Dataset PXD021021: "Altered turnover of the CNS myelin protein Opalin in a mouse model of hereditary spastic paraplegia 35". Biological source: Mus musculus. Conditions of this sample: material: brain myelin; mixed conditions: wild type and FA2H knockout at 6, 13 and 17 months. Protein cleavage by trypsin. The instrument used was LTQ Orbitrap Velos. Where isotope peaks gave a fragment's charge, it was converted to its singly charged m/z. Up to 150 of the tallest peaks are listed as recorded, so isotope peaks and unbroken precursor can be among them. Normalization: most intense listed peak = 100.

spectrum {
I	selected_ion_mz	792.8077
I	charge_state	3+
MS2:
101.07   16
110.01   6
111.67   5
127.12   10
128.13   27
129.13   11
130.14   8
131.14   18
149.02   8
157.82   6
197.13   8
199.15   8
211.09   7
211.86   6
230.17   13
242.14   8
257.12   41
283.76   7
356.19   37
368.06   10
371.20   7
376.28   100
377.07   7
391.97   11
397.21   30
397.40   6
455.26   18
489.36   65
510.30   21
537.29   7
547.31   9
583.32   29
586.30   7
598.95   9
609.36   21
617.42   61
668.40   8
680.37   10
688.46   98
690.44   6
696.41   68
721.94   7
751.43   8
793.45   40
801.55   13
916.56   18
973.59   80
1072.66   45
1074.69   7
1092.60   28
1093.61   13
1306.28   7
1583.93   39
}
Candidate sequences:
* AGQVVQIPVAEIVVGDIAQIK(tmt): very strong
Chemical formula: C105[13C]4H187N26[15N]O31
Calculated monoisotopic mass: 2375.3991 Da
Precursor mass error: +0.9 ppm
Explained intensity: 77%
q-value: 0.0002
Neutral mass: 2375.401 Da
Ions assigned: 101.07 is a2; 127.12 is reporter ion; 128.13 is reporter ion; 129.13 is reporter ion; 130.14 is reporter ion; 131.14 is reporter ion; 197.13 is PV internal; 199.15 is VV internal; 230.17 is intact tag; 257.12 is b3; 356.19 is b4; 376.28 is y1; 397.21 is PVAE internal; 455.26 is b5; 489.36 is y2; 510.30 is PVAEI internal; 583.32 is b6; 609.36 is PVAEIV internal; 617.42 is y3; 688.46 is y4; 696.41 is b7; 801.55 is y5; 916.56 is y6; 973.59 is y7; 1072.66 is y8; 1092.60 is b11